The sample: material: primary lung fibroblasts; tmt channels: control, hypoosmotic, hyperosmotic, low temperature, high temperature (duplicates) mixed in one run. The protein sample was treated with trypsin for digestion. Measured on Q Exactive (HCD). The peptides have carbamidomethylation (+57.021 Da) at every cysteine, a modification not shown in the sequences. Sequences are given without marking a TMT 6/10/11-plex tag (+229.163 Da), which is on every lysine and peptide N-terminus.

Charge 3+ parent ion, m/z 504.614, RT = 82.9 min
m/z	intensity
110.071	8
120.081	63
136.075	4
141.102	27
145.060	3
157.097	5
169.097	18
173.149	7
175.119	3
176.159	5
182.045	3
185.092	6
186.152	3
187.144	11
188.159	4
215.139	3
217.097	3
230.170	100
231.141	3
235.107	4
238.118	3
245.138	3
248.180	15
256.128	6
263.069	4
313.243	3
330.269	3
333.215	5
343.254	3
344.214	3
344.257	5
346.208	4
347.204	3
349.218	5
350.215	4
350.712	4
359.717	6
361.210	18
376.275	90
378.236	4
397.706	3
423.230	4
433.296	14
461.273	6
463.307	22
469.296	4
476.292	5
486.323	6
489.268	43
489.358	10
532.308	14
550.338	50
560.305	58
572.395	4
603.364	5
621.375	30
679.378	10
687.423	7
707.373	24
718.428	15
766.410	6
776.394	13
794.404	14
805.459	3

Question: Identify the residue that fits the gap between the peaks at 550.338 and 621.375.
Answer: Taking the difference yields 71.037, in agreement with alanine (A), residue mass 71.037.

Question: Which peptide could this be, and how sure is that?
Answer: MQAFSPASSK
Match confidence: 99%
Competing matches: none

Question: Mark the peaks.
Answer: Imm-F = 120.081 | int. PA-CO = 141.102 | int. SP-CO = 157.097 | int. PA = 169.097 | int. SP = 185.092 | int. FS-H2O = 217.097 | whole tag = 230.170 | int. FS = 235.107 | int. SPA-H2O = 238.118 | int. SPA = 256.128 | a1 = 333.215 | y5-H2O^2 = 350.712 | y5^2 = 359.717 | b1 = 361.210 | y1 = 376.275 | a2 = 461.273 | y2 = 463.307 | b2 = 489.268 | a3 = 532.308 | y3 = 550.338 | b3 = 560.305 | y4-H2O = 603.364 | y4 = 621.375 | a4 = 679.378 | b4 = 707.373 | y5 = 718.428 | a5 = 766.410 | b5-H2O = 776.394 | b5 = 794.404 | y6 = 805.459